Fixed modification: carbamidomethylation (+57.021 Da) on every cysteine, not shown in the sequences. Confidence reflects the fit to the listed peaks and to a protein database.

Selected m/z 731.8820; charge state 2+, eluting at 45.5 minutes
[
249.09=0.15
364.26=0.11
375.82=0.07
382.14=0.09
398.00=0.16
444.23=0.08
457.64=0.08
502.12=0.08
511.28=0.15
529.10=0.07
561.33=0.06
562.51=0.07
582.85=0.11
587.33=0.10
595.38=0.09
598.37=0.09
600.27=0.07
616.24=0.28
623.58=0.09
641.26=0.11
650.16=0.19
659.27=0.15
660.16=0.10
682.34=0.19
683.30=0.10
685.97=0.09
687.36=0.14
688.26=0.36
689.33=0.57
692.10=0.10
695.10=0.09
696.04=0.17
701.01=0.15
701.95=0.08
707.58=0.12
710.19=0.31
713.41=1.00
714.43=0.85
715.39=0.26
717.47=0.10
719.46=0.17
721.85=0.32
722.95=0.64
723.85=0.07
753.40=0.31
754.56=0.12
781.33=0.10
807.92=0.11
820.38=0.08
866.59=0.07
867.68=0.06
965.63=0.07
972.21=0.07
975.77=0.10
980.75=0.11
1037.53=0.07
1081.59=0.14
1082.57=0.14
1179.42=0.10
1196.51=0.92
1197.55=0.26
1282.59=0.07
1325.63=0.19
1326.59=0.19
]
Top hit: HEDTNLASSTLLR[Label:13C(6)] (confidence 50%); alternatively HEDTNLASSTILR[Label:13C(6)] (confidence 50%)
I/L variants: identical fragment masses.
Measured neutral mass: 1461.749 Da
Ions assigned, taking the likeliest candidate: 249.09: b2-18; 382.14: b3; 595.38: y5; 682.34: y6; 683.30: y6+i; 710.19: b6; 722.95: parent-18^2; 753.40: y7; 754.56: y7+i; 781.33: b7; 866.59: y8; 1081.59: y10; 1196.51: y11; 1197.55: y11+i; 1282.59: b12; 1325.63: y12; 1326.59: y12+i

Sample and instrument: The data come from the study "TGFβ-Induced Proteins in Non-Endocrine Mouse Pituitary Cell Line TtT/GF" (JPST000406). Material from Mus musculus was analysed. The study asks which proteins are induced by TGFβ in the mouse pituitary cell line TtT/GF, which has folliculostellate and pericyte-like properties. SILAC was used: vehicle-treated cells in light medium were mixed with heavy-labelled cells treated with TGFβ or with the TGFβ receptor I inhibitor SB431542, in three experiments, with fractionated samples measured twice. Sample conditions: strain: TtT/GF; material: cultured cells; silac mix: vehicle (light) and TGFβ (heavy); fraction: fraction 6. Protease for the digest: trypsin. Acquired on LTQ Orbitrap. Fragment tolerance: 0.5 m/z.